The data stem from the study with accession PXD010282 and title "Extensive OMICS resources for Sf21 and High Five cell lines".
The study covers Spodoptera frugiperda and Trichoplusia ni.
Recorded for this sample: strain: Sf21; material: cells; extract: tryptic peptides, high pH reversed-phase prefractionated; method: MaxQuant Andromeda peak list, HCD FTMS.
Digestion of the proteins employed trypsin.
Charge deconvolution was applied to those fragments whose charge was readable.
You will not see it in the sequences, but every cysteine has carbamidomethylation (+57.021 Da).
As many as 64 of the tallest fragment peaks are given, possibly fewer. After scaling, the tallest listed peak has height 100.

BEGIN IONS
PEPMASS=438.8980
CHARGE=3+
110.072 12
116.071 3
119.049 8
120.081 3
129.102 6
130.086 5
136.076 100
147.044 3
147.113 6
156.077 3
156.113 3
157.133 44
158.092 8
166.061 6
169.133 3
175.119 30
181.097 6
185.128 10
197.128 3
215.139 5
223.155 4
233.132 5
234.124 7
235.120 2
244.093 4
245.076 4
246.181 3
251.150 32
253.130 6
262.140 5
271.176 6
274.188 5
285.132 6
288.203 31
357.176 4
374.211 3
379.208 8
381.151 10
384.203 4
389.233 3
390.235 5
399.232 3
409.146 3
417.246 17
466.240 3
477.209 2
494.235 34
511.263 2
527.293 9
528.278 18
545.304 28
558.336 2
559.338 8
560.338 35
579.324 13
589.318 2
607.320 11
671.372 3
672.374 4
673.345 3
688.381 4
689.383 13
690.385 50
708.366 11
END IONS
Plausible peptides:
  LHQDIYQEIR | very strong
PTMs: none | Molecular formula: C58H91N17O18 | Precursor mass error: -0.5 ppm | Share of listed intensity explained: 57% | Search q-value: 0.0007
Interpreted peaks:
* 175.119 = y1
* 288.203 = y2
* 417.246 = y3
* 545.304 = y4
* 708.366 = y5
* 251.150 = b2
* 379.208 = b3
* 494.235 = b4
* 607.320 = b5
* 158.092 = y1-NH3
* 271.176 = y2-NH3
* 399.232 = y3-H2O
* 527.293 = y4-H2O
* 528.278 = y4-NH3
* 477.209 = b4-NH3
* 223.155 = a2
* 466.240 = a4
* 579.324 = a5
* 244.093 = internal QD
* 357.176 = internal QDI
* 381.151 = internal HQD
* 110.072 = imm(H)
* 136.076 = imm(Y)